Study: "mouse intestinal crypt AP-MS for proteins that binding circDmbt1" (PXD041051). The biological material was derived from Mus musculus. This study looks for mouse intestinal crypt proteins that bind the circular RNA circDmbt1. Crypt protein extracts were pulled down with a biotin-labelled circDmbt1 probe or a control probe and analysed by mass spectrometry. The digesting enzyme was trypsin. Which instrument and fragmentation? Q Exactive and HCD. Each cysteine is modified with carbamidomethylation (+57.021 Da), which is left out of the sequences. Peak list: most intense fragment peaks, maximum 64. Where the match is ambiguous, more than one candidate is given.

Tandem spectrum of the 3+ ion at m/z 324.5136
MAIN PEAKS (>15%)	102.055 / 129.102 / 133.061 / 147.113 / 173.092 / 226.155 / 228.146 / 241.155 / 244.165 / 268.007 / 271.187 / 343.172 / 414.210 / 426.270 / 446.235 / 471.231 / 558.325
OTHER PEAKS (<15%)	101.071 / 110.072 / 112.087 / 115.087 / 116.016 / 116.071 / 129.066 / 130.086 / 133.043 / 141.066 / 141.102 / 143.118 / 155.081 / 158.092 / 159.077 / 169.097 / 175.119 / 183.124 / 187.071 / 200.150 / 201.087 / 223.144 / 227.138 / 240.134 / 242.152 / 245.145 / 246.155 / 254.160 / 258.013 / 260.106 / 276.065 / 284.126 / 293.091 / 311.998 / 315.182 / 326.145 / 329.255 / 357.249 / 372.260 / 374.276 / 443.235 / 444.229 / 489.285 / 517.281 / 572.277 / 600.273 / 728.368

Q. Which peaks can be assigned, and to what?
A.
- immonium E, 102.06
- immonium R-NH3, 112.09
- y1-H2O, 129.10
- y1-NH3, 130.09
- y1, 147.11
- a2, 200.15
- y2-H2O, 226.16
- y2-NH3, 227.14
- b2, 228.15
- y4-H2O²⁺, 242.15
- y2, 244.17
- y6²⁺, 315.18
- b3-NH3, 326.15
- b3, 343.17
- y3, 372.26
- b4, 414.21
- a5, 443.24
- b5, 471.23
- y5, 558.33
- a6, 572.28
- b6, 600.27
- b7, 728.37

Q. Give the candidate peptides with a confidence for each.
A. RADAGEKPK
Reliability: almost certain

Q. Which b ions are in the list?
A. b2, b3, b4, b5, b6 and b7.

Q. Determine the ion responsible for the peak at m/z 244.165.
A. The peak at m/z 244.165 is assigned to y2, which represents the last 2 residues (PK), charge 1+.

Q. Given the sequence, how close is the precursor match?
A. The error is -0.6 ppm relative to the theoretical m/z of 324.5138.